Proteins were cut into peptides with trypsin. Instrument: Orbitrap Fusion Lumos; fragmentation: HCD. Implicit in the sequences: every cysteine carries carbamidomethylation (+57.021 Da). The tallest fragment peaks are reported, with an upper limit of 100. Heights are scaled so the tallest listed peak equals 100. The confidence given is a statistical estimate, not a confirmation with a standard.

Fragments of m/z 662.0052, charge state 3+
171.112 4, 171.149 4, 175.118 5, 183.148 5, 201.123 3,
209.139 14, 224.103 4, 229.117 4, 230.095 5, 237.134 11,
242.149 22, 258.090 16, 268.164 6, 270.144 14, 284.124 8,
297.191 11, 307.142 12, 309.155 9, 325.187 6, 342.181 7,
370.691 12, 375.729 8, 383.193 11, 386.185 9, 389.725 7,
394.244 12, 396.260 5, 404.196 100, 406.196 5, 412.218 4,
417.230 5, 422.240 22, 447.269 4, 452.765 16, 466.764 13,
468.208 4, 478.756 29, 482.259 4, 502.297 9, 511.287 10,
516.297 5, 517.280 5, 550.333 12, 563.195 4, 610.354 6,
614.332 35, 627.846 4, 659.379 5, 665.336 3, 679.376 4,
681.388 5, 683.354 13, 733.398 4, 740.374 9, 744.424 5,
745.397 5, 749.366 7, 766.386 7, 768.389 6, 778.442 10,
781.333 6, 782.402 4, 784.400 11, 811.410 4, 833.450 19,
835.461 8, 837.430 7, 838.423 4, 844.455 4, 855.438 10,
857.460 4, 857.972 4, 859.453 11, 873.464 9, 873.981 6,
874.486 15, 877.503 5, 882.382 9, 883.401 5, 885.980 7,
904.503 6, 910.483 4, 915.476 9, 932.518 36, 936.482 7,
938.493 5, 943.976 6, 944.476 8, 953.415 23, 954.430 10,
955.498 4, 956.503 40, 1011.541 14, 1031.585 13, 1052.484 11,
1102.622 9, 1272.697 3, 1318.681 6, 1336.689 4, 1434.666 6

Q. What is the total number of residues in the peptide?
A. Residue count: 19.

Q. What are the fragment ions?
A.
  307.142 y(2) +CK
  404.196 y(3) +P
  517.280 y(4) +L
  614.332 y(5) +P
  781.333 y(6) +S(ph)
  882.382 y(7) +T
  953.415 y(8) +A
  1052.484 y(9) +V
  1434.666 y(13)
  838.423 y(15)^2 +IK
  943.976 y(18)^2 +GPG
  309.155 b(4)
  422.240 b(5) +I
  550.333 b(6) +K
  833.450 b(9) +PGE
  417.230 b(9)^2
  932.518 b(10) +V
  466.764 b(10)^2
  1031.585 b(11) +V
  516.297 b(11)^2
  1102.622 b(12) +A
  386.185 y(3)-18
  683.354 y(6)-98
  342.181 y(6)-98^2
  784.400 y(7)-98
  855.438 y(8)-98
  468.208 y(8)-18^2
  1336.689 y(13)-98
  1272.697 b(14)-98
  394.244 a(5)
  171.112 int. GI
  201.123 int. EV-28
  229.117 int. EV
  230.095 int. PC-28
  258.090 int. PC
  268.164 int. PGI
  284.124 int. PGE
  325.187 int. GPGI
  383.193 int. PGEV
  396.260 int. PGIK
  412.218 int. KPGE
  482.259 int. PGEVV
  944.476 y(18)^2 isotope

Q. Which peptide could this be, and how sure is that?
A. PGPGIKPGEVVATS(ph)PLPCK (secure, 99%)

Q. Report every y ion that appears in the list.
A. y2, y3, y4, y5, y6, y7, y8, y9, y13, y15 and y18.